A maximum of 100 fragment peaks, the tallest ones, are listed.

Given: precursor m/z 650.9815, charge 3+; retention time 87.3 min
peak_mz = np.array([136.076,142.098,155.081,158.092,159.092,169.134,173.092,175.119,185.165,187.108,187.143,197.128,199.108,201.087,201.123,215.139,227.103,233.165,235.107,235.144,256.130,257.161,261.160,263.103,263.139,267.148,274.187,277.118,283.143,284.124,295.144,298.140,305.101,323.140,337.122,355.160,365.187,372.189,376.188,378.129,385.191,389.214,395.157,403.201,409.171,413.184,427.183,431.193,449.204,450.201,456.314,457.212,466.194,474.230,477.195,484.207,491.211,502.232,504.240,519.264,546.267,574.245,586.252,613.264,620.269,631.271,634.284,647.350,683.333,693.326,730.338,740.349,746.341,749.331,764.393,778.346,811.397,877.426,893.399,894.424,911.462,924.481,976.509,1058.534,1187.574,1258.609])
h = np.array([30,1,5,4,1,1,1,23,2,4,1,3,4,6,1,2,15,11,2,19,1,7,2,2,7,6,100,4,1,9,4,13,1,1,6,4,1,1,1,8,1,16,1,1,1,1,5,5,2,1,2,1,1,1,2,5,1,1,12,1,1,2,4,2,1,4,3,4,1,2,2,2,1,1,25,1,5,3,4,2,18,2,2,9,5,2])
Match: VYFGPEAEFFIFDDVR 99%
Modified residues: none
Molecular formula: C95H127N19O26
Calculated mass: 1949.9200 Da
Share of listed intensity explained: 82%
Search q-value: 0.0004
Order taken from the database: V1-Y2, F3-E6, I11-F12
Fragment annotation: {"136.076": "immonium Y", "155.081": "int(GP)", "158.092": "y1-NH3", "173.092": "int(EA-CO)", "175.119": "y1", "199.108": "int(PE-CO)", "201.087": "int(EA)", "227.103": "int(PE)", "233.165": "int(FI-CO)", "235.107": "int(FD-CO)", "235.144": "a2", "257.161": "y2-NH3", "261.160": "int(FI)", "263.103": "int(FD)", "263.139": "b2", "267.148": "int(FF-CO)", "274.187": "y2", "277.118": "int(EF)", "284.124": "int(GPE)", "295.144": "int(FF)", "298.140": "int(PEA)", "355.160": "int(GPEA)", "372.189": "y3-NH3", "376.188": "int(IFD)", "378.129": "int(FDD)", "389.214": "y3", "427.183": "int(PEAE)", "431.193": "int(FGPE)", "477.195": "int(EAEF)", "491.211": "int(IFDD)", "504.240": "y4", "546.267": "b5-H2O", "634.284": "y5-NH3", "693.326": "b6", "764.393": "y6", "893.399": "b8", "911.462": "y7", "1058.534": "y8", "1187.574": "y9", "1258.609": "y10"}

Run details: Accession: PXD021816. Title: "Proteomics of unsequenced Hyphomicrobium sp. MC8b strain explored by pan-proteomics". The sample analysed here came from Hyphomicrobium sp. MC8b. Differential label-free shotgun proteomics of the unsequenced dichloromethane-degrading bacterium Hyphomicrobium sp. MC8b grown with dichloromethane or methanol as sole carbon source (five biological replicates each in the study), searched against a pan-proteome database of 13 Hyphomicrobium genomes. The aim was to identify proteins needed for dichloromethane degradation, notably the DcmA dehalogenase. Protease: trypsin. The instrument used was Q Exactive HF.